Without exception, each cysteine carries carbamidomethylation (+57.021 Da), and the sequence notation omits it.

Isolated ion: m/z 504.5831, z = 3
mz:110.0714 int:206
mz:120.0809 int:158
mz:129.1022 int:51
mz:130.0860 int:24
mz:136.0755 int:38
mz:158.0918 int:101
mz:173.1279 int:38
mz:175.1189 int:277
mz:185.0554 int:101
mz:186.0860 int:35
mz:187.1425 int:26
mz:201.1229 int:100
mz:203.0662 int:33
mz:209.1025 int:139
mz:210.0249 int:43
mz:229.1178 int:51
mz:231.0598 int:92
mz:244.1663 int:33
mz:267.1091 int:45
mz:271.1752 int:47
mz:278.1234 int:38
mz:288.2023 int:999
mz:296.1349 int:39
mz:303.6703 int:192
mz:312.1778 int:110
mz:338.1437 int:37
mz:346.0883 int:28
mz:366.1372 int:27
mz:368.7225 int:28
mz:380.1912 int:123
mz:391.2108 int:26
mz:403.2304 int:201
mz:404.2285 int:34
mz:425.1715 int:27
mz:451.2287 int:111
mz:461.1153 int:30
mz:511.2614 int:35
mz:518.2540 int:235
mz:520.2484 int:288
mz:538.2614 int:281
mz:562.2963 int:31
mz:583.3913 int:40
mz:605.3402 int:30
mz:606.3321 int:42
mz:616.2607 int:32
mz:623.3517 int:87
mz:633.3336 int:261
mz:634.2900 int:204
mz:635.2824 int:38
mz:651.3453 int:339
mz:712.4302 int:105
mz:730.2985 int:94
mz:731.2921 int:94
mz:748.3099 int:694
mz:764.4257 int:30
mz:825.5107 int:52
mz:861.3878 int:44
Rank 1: LEHASLLDDDDLR, high
Calculated mass: 1510.7264 Da
Cleavages seen: 9 of 12
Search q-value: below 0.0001
Precursor neutral mass: 1510.727 Da
Annotated peaks: y2 (288.20), y6 (748.31), b6 (651.35), b5-H2O (520.25), b5 (538.26), y1 (175.12), b6-H2O (633.33), y4 (518.25), immonium H (110.07), y3 (403.23), int HA (209.10), b3 (380.19), b4 (451.23), y1-NH3 (158.09), int SL (201.12), y6-H2O (730.30), int DD (231.06), a6 (623.35), int LD (229.12), y2-NH3 (271.18), int EH (267.11), y7 (861.39), int HAS (296.13), int HAS-H2O (278.12), int SL-CO (173.13), int EHA (338.14), int DD-CO (203.07), y5-NH3 (616.26), b7 (764.43), int DDDD (461.12), int DDD (346.09)

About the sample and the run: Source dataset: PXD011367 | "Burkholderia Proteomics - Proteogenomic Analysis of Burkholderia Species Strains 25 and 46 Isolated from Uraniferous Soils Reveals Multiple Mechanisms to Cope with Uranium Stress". The analysed material came from Burkholderia sp. H5.7(2011). Sample details: strain: SRS-46; genome: SAMN08567954; material: cells; treatment: untreated (no uranium); dose: 0 µM uranium; time: 1 day; medium: 4 M medium with 0.04% yeast extract. For digestion, trypsin was used. MS used: Q Exactive.